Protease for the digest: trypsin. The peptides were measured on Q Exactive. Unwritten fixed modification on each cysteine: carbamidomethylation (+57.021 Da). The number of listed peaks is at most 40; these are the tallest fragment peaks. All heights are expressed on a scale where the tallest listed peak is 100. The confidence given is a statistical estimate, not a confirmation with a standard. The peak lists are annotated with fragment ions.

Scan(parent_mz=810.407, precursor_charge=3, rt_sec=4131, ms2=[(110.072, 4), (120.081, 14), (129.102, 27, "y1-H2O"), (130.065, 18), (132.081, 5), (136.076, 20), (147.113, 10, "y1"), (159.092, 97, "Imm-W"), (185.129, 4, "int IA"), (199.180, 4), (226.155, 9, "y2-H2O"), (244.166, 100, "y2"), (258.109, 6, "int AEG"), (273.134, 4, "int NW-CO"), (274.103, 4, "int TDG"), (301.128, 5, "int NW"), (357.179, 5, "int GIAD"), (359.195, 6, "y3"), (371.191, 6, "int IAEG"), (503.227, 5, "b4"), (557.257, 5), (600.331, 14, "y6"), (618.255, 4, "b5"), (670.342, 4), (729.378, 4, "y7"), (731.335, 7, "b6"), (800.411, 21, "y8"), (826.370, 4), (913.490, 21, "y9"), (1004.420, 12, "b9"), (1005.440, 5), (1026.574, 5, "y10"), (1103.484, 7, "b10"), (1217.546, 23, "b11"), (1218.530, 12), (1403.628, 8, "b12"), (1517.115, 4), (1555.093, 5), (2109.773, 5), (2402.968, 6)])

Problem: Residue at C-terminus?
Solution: That is lysine (K).

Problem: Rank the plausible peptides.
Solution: KMQDDITDGVNWLIAEGIADPK
Confidence: almost certain